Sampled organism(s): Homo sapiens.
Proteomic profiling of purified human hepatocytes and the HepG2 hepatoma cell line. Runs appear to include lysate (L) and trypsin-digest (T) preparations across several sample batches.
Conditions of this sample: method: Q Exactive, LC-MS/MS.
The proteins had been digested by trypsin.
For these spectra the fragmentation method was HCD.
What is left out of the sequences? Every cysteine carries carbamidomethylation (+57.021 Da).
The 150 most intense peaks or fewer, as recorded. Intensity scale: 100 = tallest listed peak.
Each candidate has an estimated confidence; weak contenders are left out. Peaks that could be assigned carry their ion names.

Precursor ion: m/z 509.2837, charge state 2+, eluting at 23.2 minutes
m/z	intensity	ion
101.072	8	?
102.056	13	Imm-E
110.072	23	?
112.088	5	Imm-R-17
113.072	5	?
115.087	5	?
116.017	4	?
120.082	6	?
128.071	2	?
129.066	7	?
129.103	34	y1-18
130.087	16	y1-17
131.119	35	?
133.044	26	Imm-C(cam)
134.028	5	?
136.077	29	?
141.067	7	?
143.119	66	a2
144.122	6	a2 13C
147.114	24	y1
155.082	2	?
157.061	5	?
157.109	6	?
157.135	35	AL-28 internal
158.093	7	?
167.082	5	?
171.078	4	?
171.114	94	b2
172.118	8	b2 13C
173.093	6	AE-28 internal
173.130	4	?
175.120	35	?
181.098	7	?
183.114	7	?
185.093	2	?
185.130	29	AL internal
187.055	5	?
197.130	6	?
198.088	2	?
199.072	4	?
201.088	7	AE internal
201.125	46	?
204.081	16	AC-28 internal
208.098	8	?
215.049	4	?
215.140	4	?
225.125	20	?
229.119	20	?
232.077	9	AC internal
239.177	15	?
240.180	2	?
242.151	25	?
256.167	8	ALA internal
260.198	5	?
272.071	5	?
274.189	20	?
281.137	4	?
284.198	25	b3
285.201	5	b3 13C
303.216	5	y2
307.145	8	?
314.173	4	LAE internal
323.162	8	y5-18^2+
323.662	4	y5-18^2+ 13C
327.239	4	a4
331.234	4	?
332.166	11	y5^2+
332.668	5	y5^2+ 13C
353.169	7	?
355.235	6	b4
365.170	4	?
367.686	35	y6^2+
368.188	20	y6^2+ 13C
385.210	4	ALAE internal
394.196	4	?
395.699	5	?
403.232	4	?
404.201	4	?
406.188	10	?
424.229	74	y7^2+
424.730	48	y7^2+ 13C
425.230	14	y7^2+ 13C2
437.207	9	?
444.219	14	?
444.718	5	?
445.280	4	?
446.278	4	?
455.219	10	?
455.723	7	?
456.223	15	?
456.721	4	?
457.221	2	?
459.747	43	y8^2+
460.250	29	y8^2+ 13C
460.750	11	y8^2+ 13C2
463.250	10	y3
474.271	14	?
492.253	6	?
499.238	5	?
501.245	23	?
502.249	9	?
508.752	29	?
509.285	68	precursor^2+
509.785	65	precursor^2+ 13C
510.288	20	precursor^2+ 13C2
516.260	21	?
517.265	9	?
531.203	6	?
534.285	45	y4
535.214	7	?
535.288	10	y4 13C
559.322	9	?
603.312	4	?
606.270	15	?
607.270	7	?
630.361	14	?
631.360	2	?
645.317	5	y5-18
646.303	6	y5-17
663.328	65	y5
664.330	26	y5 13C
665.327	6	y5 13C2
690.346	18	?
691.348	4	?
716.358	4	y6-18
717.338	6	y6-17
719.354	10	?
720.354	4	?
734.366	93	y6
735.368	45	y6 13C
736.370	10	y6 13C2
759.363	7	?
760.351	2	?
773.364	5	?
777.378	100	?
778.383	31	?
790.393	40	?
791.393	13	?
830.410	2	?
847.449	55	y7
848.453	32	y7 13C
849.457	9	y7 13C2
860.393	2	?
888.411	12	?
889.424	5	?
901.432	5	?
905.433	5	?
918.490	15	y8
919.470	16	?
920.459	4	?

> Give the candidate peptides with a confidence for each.
VALAEACRK 0.99